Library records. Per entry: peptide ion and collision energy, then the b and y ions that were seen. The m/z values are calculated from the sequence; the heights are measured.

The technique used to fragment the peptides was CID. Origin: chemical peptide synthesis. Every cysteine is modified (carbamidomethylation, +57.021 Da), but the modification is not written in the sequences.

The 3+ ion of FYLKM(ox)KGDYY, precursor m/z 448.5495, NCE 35
{"mz": 182.081, "i": 29} [y1],{"mz": 311.139, "i": 23} [b2],{"mz": 345.145, "i": 4} [y2],{"mz": 350.180, "i": 1} [b5++],{"mz": 396.665, "i": 1} [y6++],{"mz": 414.228, "i": 1} [b6++]
{"mz": 424.223, "i": 4} [b3],{"mz": 442.739, "i": 6} [b7++],{"mz": 460.713, "i": 3} [y7++],{"mz": 500.252, "i": 7} [b8++],{"mz": 517.193, "i": 61} [y4],{"mz": 517.255, "i": 61} [y8++]
{"mz": 552.318, "i": 1} [b4],{"mz": 581.784, "i": 100} [b9++],{"mz": 598.786, "i": 21} [y9++],{"mz": 645.288, "i": 1} [y5],{"mz": 699.353, "i": 1} [b5],{"mz": 792.323, "i": 1} [y6]
{"mz": 827.448, "i": 1} [b6],{"mz": 884.470, "i": 1} [b7],{"mz": 920.418, "i": 1} [y7],{"mz": 999.497, "i": 1} [b8]

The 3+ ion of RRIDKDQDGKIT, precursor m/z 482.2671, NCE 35
{"mz": 157.108, "i": 2} [b2++],{"mz": 233.150, "i": 2} [y2],{"mz": 271.164, "i": 100} [b4++],{"mz": 313.210, "i": 1} [b2],{"mz": 331.179, "i": 1} [y6++],{"mz": 335.211, "i": 3} [b5++]
{"mz": 361.245, "i": 1} [y3],{"mz": 388.693, "i": 1} [y7++],{"mz": 392.725, "i": 15} [b6++],{"mz": 418.266, "i": 5} [y4],{"mz": 452.740, "i": 2} [y8++],{"mz": 510.254, "i": 2} [y9++]
{"mz": 514.268, "i": 13} [b8++],{"mz": 533.293, "i": 1} [y5],{"mz": 541.320, "i": 4} [b4],{"mz": 542.778, "i": 4} [b9++],{"mz": 566.796, "i": 2} [y10++],{"mz": 606.826, "i": 26} [b10++]
{"mz": 661.352, "i": 3} [y6],{"mz": 776.378, "i": 1} [y7],{"mz": 784.442, "i": 1} [b6],{"mz": 904.473, "i": 18} [y8],{"mz": 1019.500, "i": 1} [y9]

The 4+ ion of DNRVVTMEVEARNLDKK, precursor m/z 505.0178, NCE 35
{"mz": 147.113, "i": 2} [y1],{"mz": 193.593, "i": 1} [b3++],{"mz": 206.459, "i": 1} [y5+++],{"mz": 230.077, "i": 3} [b2],{"mz": 243.127, "i": 4} [b4++],{"mz": 252.163, "i": 1} [y4++]
{"mz": 258.492, "i": 3} [y6+++],{"mz": 275.208, "i": 13} [y2],{"mz": 282.171, "i": 1} [y7+++],{"mz": 292.661, "i": 10} [b5++],{"mz": 309.184, "i": 1} [y5++],{"mz": 325.186, "i": 2} [y8+++]
{"mz": 343.185, "i": 11} [b6++],{"mz": 358.208, "i": 9} [y9+++],{"mz": 386.178, "i": 6} [b3],{"mz": 387.235, "i": 3} [y6++],{"mz": 390.235, "i": 4} [y3],{"mz": 401.223, "i": 4} [y10+++]
{"mz": 408.705, "i": 7} [b7++],{"mz": 422.754, "i": 16} [y7++],{"mz": 444.903, "i": 33} [y11+++],{"mz": 467.570, "i": 20} [b12+++],{"mz": 473.227, "i": 22} [b8++],{"mz": 478.585, "i": 58} [y12+++]
{"mz": 485.247, "i": 53} [b4],{"mz": 487.275, "i": 49} [y8++],{"mz": 511.608, "i": 2} [y13+++],{"mz": 522.761, "i": 7} [b9++],{"mz": 536.809, "i": 60} [y9++],{"mz": 543.279, "i": 8} [b14+++]
{"mz": 544.631, "i": 3} [y14+++],{"mz": 584.315, "i": 29} [b5],{"mz": 587.282, "i": 6} [b10++],{"mz": 596.665, "i": 23} [y15+++],{"mz": 601.330, "i": 98} [y10++],{"mz": 617.362, "i": 9} [y5]
{"mz": 634.679, "i": 11} [y16+++],{"mz": 666.851, "i": 59} [y11++],{"mz": 685.363, "i": 16} [b6],{"mz": 700.851, "i": 8} [b12++],{"mz": 717.375, "i": 100} [y12++],{"mz": 757.873, "i": 2} [b13++]
{"mz": 766.909, "i": 5} [y13++],{"mz": 773.463, "i": 1} [y6],{"mz": 814.415, "i": 1} [b14++],{"mz": 816.403, "i": 4} [b7],{"mz": 816.443, "i": 4} [y14++],{"mz": 844.500, "i": 1} [y7]
{"mz": 871.928, "i": 10} [b15++],{"mz": 894.493, "i": 1} [y15++],{"mz": 945.446, "i": 3} [b8],{"mz": 951.515, "i": 1} [y16++],{"mz": 973.543, "i": 1} [y8],{"mz": 1044.514, "i": 1} [b9]
{"mz": 1201.654, "i": 1} [y10]

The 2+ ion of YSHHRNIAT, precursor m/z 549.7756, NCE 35
{"mz": 191.103, "i": 1} [y2],{"mz": 251.103, "i": 1} [b2],{"mz": 263.114, "i": 1} [b4++],{"mz": 304.187, "i": 1} [y3],{"mz": 341.164, "i": 1} [b5++],{"mz": 356.198, "i": 3} [y6++]
{"mz": 388.162, "i": 5} [b3],{"mz": 398.186, "i": 6} [b6++],{"mz": 418.230, "i": 1} [y4],{"mz": 424.728, "i": 46} [y7++],{"mz": 454.728, "i": 44} [b7++],{"mz": 468.244, "i": 6} [y8++]
{"mz": 490.246, "i": 100} [b8++],{"mz": 525.220, "i": 4} [b4],{"mz": 574.331, "i": 8} [y5],{"mz": 681.322, "i": 3} [b5],{"mz": 711.390, "i": 21} [y6],{"mz": 795.365, "i": 1} [b6]
{"mz": 848.449, "i": 2} [y7],{"mz": 908.449, "i": 1} [b7],{"mz": 935.481, "i": 1} [y8],{"mz": 979.486, "i": 1} [b8]

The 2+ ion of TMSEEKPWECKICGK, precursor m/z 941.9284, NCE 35
{"mz": 320.127, "i": 1} [b3],{"mz": 364.165, "i": 11} [y3],{"mz": 402.184, "i": 1} [b7++],{"mz": 449.170, "i": 2} [b4],{"mz": 477.249, "i": 7} [y4],{"mz": 495.223, "i": 1} [b8++]
{"mz": 540.752, "i": 1} [y8++],{"mz": 578.213, "i": 8} [b5],{"mz": 589.278, "i": 3} [y9++],{"mz": 605.344, "i": 4} [y5],{"mz": 639.760, "i": 1} [b10++],{"mz": 653.326, "i": 8} [y10++]
{"mz": 703.808, "i": 1} [b11++],{"mz": 706.308, "i": 7} [b6],{"mz": 717.847, "i": 8} [y11++],{"mz": 760.350, "i": 4} [b12++],{"mz": 765.375, "i": 15} [y6],{"mz": 782.368, "i": 3} [y12++]
{"mz": 803.360, "i": 2} [b7],{"mz": 825.884, "i": 22} [y13++],{"mz": 840.365, "i": 7} [b13++],{"mz": 868.876, "i": 2} [b14++],{"mz": 891.405, "i": 2} [y14++],{"mz": 894.417, "i": 8} [y7]
{"mz": 989.440, "i": 4} [b8],{"mz": 1080.496, "i": 4} [y8],{"mz": 1118.482, "i": 9} [b9],{"mz": 1177.549, "i": 100} [y9],{"mz": 1278.513, "i": 3} [b10],{"mz": 1305.644, "i": 14} [y10]
{"mz": 1406.608, "i": 5} [b11],{"mz": 1434.687, "i": 3} [y11],{"mz": 1519.692, "i": 9} [b12],{"mz": 1563.729, "i": 1} [y12],{"mz": 1650.761, "i": 2} [y13],{"mz": 1679.723, "i": 1} [b13]
{"mz": 1736.744, "i": 1} [b14]